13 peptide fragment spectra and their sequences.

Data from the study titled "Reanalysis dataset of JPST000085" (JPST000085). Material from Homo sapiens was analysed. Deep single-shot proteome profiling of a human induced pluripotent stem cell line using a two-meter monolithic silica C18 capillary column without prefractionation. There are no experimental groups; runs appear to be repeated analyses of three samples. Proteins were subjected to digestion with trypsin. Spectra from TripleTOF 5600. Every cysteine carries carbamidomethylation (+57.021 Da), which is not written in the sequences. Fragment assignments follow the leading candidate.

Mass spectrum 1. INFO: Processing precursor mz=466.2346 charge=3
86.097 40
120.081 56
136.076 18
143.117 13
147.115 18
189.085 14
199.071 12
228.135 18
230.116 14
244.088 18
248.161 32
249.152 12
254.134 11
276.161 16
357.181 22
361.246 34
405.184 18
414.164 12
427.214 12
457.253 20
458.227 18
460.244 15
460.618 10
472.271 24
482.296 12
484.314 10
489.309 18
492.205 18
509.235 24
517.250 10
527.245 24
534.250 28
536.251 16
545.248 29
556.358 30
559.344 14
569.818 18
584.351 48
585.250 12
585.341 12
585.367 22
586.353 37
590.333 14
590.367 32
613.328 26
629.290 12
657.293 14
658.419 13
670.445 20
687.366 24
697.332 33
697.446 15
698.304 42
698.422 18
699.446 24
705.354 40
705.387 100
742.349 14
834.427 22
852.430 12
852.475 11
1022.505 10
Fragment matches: 86.10 (Imm-L/I), 120.08 (Imm-F), 147.12 (y1), 228.14 (b2), 248.16 (y2), 357.18 (b3), 361.25 (y3), 458.23 (int DTQI), 472.27 (y4-NH3), 489.31 (y4), 527.25 (b5-H2O), 545.25 (b5), 687.37 (y6-H2O), 705.39 (y6), 834.43 (y7-H2O), 852.43 (y7), 1022.51 (y9-H2O)
Leading candidate: LNESTFDTQITK (0.99)
Explained intensity: 37% | Protein's organism: Homo sapiens

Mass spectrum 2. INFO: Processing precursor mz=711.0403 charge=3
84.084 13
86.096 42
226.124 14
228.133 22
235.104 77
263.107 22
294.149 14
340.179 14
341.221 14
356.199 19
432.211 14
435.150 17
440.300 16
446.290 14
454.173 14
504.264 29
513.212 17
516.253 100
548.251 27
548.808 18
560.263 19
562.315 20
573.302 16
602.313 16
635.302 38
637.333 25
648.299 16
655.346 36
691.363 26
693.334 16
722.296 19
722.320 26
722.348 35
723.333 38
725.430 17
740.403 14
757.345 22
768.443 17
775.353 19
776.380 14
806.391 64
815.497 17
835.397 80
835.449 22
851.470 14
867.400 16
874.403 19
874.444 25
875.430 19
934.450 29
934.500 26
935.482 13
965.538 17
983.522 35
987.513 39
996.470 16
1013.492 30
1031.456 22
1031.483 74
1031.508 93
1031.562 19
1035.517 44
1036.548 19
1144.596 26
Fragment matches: 86.10 (Imm-L/I), 235.10 (a2), 263.11 (b2), 341.22 (int LVQ), 435.15 (b4), 516.25 (y10^2), 562.32 (y6), 691.36 (y7), 757.35 (b7-H2O), 775.35 (b7), 806.39 (y8), 874.44 (b8), 934.45 (y9), 987.51 (b9), 1013.49 (y10-H2O), 1031.51 (y10), 1144.60 (y11)
Leading candidate: DFDGLVQVIIPQDESAASVK (0.99)
Explained intensity: 38% | Protein's organism: Homo sapiens

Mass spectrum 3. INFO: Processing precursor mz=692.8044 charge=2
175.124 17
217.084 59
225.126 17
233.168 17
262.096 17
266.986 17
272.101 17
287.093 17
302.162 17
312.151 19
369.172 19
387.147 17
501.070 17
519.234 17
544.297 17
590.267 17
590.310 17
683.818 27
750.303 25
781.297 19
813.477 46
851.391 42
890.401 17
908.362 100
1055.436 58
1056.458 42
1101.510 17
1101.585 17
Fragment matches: 217.08 (b2), 302.16 (a3), 312.15 (b3-H2O), 387.15 (int EEQ), 590.27 (y5), 750.30 (y6), 908.36 (y8), 1055.44 (y9)
Leading candidate: SEIFGTCGEEQK (0.90)
Explained intensity: 42% | Protein's organism: Homo sapiens

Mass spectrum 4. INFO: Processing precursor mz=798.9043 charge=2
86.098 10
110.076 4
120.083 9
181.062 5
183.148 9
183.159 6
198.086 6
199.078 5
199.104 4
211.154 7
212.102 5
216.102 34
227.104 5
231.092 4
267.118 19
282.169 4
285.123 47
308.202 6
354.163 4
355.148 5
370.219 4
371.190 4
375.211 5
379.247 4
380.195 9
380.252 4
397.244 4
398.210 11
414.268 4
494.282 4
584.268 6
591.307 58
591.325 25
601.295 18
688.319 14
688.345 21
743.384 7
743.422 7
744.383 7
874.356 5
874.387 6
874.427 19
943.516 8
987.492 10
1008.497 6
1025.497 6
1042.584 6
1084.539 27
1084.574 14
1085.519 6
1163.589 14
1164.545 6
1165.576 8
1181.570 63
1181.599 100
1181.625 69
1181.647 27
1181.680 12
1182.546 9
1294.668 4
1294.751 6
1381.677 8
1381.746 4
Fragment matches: 86.10 (Imm-L/I), 198.09 (b2-H2O), 285.12 (b3-H2O), 398.21 (b4-H2O), 584.27 (y5-NH3), 591.31 (y10^2), 601.30 (y5), 688.32 (y6), 987.49 (y8), 1084.54 (y9), 1163.59 (y10-H2O), 1164.55 (y10-NH3), 1181.60 (y10), 1294.67 (y11)
Leading candidate: NTSLPPLWSPEAER (0.90)
Explained intensity: 39% | Protein's organism: Homo sapiens

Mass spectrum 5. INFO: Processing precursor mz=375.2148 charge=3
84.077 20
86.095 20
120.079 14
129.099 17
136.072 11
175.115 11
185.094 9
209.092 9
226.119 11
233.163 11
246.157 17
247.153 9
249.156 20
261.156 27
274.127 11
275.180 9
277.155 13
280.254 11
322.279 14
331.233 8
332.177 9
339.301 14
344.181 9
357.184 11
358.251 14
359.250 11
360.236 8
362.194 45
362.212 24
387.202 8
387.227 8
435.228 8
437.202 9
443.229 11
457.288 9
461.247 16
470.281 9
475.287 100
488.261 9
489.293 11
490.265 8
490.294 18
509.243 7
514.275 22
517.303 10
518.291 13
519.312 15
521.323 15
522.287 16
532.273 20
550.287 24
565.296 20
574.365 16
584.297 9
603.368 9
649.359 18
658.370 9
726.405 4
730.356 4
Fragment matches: 86.10 (Imm-L/I), 249.16 (a2), 261.16 (y2), 277.16 (b2), 387.23 (int LTTA), 461.25 (b4-H2O), 475.29 (y4), 532.27 (b5-H2O), 550.29 (b5), 649.36 (b6)
Leading candidate: YLTTAVITNK (0.85) or none of these (0.15)
Explained intensity: 30% | Protein's organism: Homo sapiens

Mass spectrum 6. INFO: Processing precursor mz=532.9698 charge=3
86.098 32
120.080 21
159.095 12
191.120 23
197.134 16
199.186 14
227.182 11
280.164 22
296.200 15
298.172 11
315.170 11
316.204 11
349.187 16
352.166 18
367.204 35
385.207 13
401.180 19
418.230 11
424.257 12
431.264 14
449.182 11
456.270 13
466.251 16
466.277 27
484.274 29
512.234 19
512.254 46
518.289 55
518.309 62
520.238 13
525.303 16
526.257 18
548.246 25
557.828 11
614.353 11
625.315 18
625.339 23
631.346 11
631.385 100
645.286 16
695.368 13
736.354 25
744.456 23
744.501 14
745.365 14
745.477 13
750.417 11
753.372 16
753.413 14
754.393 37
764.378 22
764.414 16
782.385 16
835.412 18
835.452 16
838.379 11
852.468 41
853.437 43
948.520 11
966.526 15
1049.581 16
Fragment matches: 86.10 (Imm-L/I), 280.16 (b3-H2O), 298.17 (b3), 367.20 (b4-H2O), 385.21 (b4), 431.26 (y4), 484.27 (b5), 518.29 (y5), 614.35 (y6-NH3), 631.39 (y6), 695.37 (b8), 744.46 (y7), 764.38 (b9-H2O), 782.39 (b9), 835.41 (b10-H2O), 853.44 (b10), 948.52 (b11-H2O), 966.53 (b11)
Leading candidate: SPISVPGGSALISNLGK (0.98)
Explained intensity: 38% | Protein's organism: Homo sapiens

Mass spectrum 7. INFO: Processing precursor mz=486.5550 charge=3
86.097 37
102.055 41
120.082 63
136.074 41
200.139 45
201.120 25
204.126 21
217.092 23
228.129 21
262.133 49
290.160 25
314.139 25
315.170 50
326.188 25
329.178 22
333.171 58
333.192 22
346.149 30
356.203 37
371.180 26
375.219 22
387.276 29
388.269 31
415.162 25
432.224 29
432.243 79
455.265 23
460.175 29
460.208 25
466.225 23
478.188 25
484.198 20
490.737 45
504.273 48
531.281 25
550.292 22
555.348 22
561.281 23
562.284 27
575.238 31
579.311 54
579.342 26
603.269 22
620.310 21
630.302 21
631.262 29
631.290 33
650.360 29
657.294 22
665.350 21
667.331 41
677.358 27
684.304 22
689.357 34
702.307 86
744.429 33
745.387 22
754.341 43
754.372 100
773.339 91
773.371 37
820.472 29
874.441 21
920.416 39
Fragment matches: 86.10 (Imm-L/I), 102.06 (a1), 120.08 (Imm-F), 136.07 (Imm-Y), 375.22 (y3), 460.18 (b4-H2O), 478.19 (b4), 490.74 (y8^2), 504.27 (y4), 575.24 (b5), 667.33 (y5), 754.37 (y6)
Leading candidate: ESFNPESYELDK (0.90)
Explained intensity: 24% | Protein's organism: Homo sapiens

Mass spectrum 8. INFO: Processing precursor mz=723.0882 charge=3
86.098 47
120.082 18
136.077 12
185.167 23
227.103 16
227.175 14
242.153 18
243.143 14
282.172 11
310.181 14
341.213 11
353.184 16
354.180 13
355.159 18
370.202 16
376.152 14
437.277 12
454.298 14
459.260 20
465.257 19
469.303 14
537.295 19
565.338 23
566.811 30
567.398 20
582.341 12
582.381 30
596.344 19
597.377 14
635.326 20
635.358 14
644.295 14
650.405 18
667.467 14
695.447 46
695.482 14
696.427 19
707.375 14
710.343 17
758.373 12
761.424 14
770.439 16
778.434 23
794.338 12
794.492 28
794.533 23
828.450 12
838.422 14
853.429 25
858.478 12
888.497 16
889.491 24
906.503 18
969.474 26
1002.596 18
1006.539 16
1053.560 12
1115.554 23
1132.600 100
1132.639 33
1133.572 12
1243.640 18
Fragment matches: 86.10 (Imm-L/I), 136.08 (Imm-Y), 185.17 (a2), 310.18 (y2), 341.21 (b3), 355.16 (int QPE), 537.30 (y4), 565.34 (b5-NH3), 566.81 (y9^2), 695.45 (b6), 710.34 (int PEQQLN), 761.42 (y6-NH3), 778.43 (y6), 889.49 (y7-NH3), 906.50 (y7), 1115.55 (y9-NH3), 1132.60 (y9), 1243.64 (y10-NH3)
Leading candidate: VLQQLLVLQPEQQLNIYK (0.90)
Explained intensity: 39% | Protein's organism: Homo sapiens

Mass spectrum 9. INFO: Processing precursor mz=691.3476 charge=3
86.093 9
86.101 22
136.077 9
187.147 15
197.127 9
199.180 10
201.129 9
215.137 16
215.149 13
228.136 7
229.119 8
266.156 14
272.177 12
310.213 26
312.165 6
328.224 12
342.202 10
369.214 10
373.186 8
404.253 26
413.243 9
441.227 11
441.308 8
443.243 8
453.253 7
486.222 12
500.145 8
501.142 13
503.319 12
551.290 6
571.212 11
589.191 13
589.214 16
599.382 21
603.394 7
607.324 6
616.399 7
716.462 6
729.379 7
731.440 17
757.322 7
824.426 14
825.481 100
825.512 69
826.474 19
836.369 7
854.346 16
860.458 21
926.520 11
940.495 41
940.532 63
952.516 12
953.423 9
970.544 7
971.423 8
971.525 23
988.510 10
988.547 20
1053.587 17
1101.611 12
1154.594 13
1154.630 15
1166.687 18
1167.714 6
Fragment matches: 404.25 (y4), 501.14 (b4-NH3), 503.32 (y5), 589.21 (b5), 599.38 (y6-NH3), 616.40 (y6), 731.44 (y7), 854.35 (b8-H2O), 860.46 (y8), 953.42 (b9-H2O), 971.42 (b9), 988.55 (y9), 1101.61 (y10)
Leading candidate: QCNDAPVSVLQEDIVGSLK (0.90)
Explained intensity: 20% | Protein's organism: Homo sapiens

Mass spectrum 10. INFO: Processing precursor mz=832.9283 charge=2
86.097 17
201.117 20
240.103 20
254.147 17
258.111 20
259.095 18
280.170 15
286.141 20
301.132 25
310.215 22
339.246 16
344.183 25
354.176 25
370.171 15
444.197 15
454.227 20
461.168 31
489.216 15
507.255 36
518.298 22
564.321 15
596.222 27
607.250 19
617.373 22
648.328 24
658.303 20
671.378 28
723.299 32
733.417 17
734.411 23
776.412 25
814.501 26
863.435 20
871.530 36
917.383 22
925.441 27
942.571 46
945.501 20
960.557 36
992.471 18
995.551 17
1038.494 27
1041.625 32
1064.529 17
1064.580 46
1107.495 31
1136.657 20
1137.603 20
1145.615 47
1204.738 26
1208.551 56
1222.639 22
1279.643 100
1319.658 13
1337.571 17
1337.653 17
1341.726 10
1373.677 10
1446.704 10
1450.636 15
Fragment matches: 86.10 (Imm-L/I), 461.17 (b3), 671.38 (y13^2), 723.30 (b5), 814.50 (y8), 871.53 (y9), 942.57 (y10), 1041.63 (y11)
Leading candidate: YCHYVAGLVGIGLSR (0.90)
Explained intensity: 17% | Protein's organism: Homo sapiens

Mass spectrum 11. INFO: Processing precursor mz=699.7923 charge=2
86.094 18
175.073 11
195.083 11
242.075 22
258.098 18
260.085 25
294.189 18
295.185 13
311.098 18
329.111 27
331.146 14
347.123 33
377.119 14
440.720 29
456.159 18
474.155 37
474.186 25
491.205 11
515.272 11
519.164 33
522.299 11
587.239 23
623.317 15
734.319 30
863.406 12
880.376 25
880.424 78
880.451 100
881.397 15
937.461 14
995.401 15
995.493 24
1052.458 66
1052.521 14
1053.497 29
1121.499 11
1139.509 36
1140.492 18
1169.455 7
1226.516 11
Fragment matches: 86.09 (Imm-L/I), 175.07 (int SS), 242.08 (b3-H2O), 260.09 (b3), 329.11 (b4-H2O), 347.12 (b4), 440.72 (y7^2), 519.16 (b6), 522.30 (y4), 734.32 (int PCTDLF), 863.41 (y7-NH3), 880.42 (y7), 1052.46 (y9), 1121.50 (y10-H2O), 1139.51 (y10), 1226.52 (y11)
Leading candidate: GDSSGDPCTDLFK (0.90)
Explained intensity: 47% | Protein's organism: Homo sapiens

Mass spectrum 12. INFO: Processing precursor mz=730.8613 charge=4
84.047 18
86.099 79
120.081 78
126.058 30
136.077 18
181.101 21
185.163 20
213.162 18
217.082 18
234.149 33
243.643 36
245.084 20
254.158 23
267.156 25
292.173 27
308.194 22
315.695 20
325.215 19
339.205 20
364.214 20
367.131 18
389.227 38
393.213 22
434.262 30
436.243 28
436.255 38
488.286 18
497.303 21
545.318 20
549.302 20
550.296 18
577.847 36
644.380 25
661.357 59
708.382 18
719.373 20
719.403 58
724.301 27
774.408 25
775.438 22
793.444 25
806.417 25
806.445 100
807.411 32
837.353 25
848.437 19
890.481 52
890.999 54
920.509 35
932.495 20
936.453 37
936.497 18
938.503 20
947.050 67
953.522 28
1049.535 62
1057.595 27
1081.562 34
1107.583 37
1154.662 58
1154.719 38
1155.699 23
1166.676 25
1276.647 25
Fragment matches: 86.10 (Imm-L/I), 120.08 (Imm-F), 185.16 (a2), 213.16 (b2), 234.15 (y2), 434.26 (y4), 549.30 (y5), 719.40 (y7), 806.45 (y8), 807.41 (b7), 936.45 (b8), 1049.54 (b9), 1081.56 (y11), 1276.65 (b12-H2O)
Leading candidate: VLDLDHNEISGTIEDTSGAFSGLDSLSK (0.90)
Explained intensity: 31% | Protein's organism: Homo sapiens

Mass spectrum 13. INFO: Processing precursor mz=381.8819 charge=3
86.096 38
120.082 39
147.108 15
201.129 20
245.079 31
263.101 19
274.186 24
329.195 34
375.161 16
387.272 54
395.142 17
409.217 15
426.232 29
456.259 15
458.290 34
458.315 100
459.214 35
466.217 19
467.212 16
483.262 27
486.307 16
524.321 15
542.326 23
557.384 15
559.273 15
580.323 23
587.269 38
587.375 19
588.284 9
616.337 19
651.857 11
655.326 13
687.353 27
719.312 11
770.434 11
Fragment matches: 86.10 (Imm-L/I), 274.19 (y2), 387.27 (y3), 456.26 (y8-H2O^2), 458.32 (y4), 459.21 (b4), 557.38 (y5), 559.27 (a5), 587.27 (b5)
Leading candidate: LTDEQVALVR (0.99)
Explained intensity: 39% | Protein's organism: Homo sapiens